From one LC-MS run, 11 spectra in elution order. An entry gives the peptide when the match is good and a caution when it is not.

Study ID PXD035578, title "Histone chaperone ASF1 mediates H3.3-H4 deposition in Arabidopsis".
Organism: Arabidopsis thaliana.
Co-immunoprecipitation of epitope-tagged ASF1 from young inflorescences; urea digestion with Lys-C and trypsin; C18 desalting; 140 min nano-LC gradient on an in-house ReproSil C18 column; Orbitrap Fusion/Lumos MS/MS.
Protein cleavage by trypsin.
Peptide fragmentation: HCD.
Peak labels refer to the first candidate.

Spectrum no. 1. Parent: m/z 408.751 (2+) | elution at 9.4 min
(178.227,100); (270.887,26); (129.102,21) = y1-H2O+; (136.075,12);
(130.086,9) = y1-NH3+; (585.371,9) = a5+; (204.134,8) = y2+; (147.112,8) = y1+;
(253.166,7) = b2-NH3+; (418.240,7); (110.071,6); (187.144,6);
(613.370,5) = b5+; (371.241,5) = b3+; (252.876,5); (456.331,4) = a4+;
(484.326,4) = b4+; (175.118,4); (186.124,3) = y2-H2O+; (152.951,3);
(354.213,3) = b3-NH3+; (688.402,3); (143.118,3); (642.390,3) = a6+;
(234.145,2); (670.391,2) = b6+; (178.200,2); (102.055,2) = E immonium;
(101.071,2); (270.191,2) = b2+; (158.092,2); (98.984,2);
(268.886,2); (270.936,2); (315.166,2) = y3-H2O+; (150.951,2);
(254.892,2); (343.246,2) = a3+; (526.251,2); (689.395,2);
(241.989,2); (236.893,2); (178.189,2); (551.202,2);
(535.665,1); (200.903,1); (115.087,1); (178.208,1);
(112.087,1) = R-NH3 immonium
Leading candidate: LRTLEGK
P(correct): 0.75

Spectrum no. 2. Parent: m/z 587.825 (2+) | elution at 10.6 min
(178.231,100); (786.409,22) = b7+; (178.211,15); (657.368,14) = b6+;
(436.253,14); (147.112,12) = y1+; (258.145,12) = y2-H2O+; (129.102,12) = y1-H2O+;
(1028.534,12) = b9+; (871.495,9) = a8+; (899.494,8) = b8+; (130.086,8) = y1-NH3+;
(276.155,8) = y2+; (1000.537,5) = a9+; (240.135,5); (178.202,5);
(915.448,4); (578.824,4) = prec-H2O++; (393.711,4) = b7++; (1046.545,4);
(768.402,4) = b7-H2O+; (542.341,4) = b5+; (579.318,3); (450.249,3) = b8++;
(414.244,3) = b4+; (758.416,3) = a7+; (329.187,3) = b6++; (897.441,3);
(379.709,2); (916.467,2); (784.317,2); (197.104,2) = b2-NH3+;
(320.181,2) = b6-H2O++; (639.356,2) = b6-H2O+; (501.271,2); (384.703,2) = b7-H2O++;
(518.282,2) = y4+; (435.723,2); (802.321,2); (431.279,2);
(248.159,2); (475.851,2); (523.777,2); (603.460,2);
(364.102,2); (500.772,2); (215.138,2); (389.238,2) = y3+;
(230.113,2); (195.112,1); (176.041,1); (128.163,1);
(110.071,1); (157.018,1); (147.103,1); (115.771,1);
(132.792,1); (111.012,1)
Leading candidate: GRLSKDEIEK
P(correct): 0.95
Mods: none
Intensity explained: 46%
Bonds covered: 6 of 9
Residues the ladder does not order: G1-S4

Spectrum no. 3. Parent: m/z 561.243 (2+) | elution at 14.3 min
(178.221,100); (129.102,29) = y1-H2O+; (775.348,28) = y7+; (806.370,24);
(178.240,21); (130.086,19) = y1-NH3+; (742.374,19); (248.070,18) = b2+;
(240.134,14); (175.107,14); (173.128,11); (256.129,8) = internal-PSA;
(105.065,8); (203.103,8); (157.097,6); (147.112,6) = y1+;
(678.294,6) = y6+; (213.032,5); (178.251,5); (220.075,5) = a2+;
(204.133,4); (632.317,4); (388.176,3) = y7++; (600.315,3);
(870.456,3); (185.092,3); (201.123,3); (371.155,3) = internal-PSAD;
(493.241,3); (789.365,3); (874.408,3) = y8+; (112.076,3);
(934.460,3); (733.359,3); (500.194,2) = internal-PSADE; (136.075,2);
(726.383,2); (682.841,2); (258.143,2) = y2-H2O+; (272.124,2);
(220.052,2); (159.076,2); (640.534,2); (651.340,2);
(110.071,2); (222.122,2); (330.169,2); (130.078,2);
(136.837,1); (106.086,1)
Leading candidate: SC[Carbamidomethyl]VPSADEEK
P(correct): 0.80

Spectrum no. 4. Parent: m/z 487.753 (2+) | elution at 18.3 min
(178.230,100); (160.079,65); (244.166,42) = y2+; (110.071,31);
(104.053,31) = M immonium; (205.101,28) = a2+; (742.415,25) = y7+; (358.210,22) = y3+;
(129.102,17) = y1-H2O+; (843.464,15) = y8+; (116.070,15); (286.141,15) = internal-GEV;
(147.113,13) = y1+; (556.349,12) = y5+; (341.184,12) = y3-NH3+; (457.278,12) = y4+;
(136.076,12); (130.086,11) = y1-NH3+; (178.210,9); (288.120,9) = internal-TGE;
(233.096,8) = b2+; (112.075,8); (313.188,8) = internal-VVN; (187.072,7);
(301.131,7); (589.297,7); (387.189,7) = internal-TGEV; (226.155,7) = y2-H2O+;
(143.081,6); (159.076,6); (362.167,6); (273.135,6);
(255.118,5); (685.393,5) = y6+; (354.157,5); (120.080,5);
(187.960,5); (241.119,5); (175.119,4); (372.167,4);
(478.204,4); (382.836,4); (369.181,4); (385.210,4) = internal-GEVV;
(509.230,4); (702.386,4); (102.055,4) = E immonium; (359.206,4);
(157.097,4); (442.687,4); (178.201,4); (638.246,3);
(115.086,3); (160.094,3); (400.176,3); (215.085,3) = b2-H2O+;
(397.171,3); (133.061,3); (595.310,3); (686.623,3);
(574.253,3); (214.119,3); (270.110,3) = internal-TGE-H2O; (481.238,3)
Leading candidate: MTGEVVNPK
P(correct): 0.99
Mods: none
Intensity explained: 45%
Bonds covered: 8 of 8
Residues the ladder does not order: none

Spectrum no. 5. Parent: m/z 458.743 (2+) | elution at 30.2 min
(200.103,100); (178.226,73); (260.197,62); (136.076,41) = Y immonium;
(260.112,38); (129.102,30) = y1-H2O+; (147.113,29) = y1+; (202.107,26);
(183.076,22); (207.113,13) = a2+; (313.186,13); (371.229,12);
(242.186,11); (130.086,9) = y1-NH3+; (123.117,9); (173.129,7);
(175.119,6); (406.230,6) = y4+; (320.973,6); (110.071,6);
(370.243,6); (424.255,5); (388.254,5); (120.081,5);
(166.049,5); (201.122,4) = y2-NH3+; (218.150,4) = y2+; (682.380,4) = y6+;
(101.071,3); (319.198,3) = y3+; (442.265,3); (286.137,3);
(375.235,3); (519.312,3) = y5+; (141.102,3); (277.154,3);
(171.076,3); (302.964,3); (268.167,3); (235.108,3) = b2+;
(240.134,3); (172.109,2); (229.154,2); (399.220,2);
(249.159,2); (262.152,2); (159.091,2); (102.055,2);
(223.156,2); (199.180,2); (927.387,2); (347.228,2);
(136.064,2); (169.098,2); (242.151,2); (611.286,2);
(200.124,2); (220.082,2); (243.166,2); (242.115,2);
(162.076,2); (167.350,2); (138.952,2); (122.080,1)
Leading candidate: AYYLSTAK
P(correct): 0.95
Mods: none
Intensity explained: 23%
Bonds covered: 6 of 7
Residues the ladder does not order: A1-Y2

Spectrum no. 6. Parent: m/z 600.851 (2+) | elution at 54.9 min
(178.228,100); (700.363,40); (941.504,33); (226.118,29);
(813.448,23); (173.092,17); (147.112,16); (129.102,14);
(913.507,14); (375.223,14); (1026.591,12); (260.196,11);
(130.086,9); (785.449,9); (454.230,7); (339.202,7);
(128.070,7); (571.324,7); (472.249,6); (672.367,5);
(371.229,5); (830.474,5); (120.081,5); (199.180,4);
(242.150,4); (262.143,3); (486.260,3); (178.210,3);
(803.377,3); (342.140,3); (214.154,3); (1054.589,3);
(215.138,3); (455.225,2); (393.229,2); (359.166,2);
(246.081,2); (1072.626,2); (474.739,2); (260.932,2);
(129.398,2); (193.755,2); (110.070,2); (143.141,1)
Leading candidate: no confident match

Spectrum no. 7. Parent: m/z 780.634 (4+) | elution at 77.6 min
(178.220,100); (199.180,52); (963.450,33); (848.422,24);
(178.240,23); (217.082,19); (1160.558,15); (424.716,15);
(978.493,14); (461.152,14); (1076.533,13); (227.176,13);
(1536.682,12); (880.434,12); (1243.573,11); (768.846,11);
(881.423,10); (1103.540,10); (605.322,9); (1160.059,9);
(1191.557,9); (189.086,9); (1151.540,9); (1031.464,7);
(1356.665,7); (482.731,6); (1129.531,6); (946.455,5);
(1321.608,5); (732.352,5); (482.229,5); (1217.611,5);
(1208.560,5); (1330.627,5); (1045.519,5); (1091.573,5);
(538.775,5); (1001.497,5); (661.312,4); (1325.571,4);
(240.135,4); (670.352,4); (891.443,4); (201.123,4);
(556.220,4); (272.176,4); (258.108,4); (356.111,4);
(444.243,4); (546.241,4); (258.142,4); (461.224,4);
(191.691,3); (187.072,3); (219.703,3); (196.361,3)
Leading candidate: no reliable match

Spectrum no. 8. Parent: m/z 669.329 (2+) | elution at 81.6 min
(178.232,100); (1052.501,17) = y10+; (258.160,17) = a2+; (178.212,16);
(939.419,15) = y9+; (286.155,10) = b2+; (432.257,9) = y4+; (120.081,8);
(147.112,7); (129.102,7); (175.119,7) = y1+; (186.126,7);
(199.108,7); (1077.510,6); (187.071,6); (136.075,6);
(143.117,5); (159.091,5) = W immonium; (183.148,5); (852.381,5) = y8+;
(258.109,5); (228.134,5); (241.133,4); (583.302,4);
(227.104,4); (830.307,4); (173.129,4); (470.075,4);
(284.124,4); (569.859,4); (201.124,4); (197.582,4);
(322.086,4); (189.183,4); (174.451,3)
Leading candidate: WVISSSMDGSLR
P(correct): 0.90
Mods: none
Intensity explained: 26%
Bonds covered: 5 of 11
Residues the ladder does not order: W1-V2, S5-D8, G9-L11

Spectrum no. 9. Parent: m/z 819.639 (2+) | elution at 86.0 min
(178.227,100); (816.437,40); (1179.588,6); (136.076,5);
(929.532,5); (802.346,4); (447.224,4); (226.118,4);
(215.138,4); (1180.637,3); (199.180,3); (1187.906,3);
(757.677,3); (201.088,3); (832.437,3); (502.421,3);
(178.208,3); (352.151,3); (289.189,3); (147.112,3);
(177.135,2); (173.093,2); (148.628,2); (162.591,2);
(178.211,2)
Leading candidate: no confident match

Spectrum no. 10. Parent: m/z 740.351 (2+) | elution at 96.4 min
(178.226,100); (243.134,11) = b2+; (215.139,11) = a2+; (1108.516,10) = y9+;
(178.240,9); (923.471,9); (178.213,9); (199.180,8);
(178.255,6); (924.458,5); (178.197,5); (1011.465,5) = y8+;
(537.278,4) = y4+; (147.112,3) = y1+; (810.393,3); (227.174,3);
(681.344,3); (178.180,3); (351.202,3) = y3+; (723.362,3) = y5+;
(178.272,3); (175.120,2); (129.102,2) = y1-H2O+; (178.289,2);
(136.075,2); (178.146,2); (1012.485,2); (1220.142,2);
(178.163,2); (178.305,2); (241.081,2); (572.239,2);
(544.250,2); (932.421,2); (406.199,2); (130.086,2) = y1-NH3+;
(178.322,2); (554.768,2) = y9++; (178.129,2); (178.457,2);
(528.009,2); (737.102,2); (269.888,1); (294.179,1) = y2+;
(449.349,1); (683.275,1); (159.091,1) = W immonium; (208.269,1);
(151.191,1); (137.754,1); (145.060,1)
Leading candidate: IEEPSSNWWGFK
P(correct): 0.98
Mods: none
Intensity explained: 22%
Bonds covered: 8 of 11
Residues the ladder does not order: I1-E2, S5-N7

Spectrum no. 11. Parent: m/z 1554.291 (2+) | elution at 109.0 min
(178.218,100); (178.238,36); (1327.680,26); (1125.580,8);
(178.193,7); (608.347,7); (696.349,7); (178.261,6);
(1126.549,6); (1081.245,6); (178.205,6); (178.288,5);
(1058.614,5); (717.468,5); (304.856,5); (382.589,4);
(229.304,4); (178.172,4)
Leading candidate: unassigned